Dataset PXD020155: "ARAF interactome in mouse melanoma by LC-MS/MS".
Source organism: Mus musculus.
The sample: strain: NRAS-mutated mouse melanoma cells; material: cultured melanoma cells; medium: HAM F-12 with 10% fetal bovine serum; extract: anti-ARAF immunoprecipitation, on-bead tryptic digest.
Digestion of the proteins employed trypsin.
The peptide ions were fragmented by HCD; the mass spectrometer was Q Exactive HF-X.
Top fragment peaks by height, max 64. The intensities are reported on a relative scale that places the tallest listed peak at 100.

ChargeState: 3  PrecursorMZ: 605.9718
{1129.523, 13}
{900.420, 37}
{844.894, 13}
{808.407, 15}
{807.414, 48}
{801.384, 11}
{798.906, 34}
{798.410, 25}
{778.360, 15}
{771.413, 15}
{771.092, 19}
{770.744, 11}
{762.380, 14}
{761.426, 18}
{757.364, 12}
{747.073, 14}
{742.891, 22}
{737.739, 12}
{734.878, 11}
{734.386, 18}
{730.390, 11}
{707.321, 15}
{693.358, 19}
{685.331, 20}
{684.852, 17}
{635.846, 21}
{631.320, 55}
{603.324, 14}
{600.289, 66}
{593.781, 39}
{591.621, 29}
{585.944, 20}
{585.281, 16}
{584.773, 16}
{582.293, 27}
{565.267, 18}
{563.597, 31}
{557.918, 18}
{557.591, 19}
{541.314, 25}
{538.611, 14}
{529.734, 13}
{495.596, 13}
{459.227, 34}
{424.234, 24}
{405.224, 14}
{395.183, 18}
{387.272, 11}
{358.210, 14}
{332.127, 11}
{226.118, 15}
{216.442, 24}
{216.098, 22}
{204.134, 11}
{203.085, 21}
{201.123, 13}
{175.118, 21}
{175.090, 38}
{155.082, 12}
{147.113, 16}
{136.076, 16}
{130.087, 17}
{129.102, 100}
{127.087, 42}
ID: AMEVDTEERPRDLVR
Certainty: 90%
Error: -0.5 ppm
Explained intensity: 30%
Source protein: Nucleolar protein 16 (Nop16, Q9CPT5)
Protein positions: 75-89
Taxon: Mus musculus
Measured neutral mass: 1814.894 Da
Order taken from the database: T6-D12, L13-V14
Interpreted peaks:
- a2, 175.09
- y1, 175.12
- b2, 203.09
- b3, 332.13
- y3, 387.27
- y12³⁺, 495.60
- y13³⁺, 538.61
- y14³⁺, 582.29
- parent-NH3³⁺, 600.29
- y10²⁺, 635.85
- y11-NH3²⁺, 684.85
- y11²⁺, 693.36
- y12-NH3²⁺, 734.39
- y12²⁺, 742.89
- y13-H2O²⁺, 798.41
- y13-NH3²⁺, 798.91
- y13²⁺, 807.41